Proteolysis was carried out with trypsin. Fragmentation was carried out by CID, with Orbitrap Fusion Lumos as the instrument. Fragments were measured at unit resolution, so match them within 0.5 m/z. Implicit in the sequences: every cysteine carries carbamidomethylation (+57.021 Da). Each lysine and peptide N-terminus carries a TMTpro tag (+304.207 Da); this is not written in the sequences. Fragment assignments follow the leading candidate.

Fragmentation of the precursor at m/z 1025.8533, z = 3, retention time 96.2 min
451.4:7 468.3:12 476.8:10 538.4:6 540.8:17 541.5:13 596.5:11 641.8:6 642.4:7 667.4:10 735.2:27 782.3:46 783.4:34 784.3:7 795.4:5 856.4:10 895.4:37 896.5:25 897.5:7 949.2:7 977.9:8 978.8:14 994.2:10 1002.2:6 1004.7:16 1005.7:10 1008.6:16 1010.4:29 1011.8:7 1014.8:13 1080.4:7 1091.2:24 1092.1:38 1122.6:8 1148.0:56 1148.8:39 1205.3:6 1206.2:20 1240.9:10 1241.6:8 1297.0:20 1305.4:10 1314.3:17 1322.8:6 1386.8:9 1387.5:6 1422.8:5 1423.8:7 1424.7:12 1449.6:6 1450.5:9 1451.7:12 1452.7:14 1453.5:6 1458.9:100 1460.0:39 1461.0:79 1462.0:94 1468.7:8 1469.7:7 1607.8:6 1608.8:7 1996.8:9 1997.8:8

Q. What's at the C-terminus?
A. K, that is, lysine.

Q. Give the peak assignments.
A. 451.4 [y1], 468.3 [b1], 538.4 [y2], 540.8 [y6(2+)], 596.5 [b2], 641.8 [y8(2+)], 667.4 [b3], 735.2 [y10(2+)], 782.3 [b4], 856.4 [y12(2+)], 895.4 [b5], 896.5 [b5 M+1], 977.9 [y14(2+)], 1080.4 [y6], 1091.2 [y16(2+)], 1148.0 [y17(2+)], 1205.3 [y18(2+)], 1240.9 [y19(2+)], 1451.7 [y10-NH3], 1452.7 [y10-NH3 M+1], 1468.7 [y10], 1469.7 [y10 M+1], 1607.8 [b11], 1608.8 [b11 M+1]

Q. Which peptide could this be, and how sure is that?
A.
1) YQADIPEMLLEGESDEREQSK, probability 0.99

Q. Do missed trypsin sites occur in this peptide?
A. 1 altogether: after R17.

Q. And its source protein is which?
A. Metastasis-associated protein MTA3 (MTA3, Q9BTC8), residues 156 to 176.